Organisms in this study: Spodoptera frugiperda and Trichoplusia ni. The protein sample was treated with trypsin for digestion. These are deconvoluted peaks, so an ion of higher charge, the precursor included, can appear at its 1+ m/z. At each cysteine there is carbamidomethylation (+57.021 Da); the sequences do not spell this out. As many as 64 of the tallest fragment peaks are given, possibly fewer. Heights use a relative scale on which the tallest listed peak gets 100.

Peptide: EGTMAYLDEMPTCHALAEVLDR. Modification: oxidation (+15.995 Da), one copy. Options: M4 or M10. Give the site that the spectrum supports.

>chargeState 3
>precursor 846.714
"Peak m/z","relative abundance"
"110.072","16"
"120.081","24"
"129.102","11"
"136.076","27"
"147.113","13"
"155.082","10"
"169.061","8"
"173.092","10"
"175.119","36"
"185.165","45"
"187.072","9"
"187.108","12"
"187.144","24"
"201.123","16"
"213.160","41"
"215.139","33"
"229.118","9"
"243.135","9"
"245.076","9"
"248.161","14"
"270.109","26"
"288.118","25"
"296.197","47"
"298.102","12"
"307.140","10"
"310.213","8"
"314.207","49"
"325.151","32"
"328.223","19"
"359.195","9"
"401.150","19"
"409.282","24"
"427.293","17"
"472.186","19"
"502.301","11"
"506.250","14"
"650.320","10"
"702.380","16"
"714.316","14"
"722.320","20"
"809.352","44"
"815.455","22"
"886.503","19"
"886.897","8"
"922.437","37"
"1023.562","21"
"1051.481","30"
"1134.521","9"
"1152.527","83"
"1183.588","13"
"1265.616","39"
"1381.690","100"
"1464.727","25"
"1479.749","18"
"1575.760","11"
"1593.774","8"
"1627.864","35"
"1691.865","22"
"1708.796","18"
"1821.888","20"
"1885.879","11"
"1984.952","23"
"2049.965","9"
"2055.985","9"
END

The modification is on M10: EGTMAYLDEM[Oxidation]PTCHALAEVLDR. A modification at M10 accounts for y15²⁺ at 886.897 and y16 at 1885.879, whereas one at M4 does not.

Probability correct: 0.99
Interpreted peaks:
  175.119 y1
  502.301 y4
  702.380 y6
  815.455 y7
  886.503 y8
  1023.562 y9
  1183.588 y10
  1381.690 y12
  886.897 y15²⁺
  1885.879 y16
  187.072 b2
  288.118 b3
  1464.727 y13-CH4SO
  1593.774 y14-CH4SO
  1708.796 y15-CH4SO
  1821.888 y16-CH4SO
  1984.952 y17-CH4SO
  2055.985 y18-CH4SO
  1051.481 y18-H2O²⁺
  169.061 b2-H2O
  270.109 b3-H2O
  401.150 b4-H2O
  472.186 b5-H2O
  110.072 H immonium
  136.076 Y immonium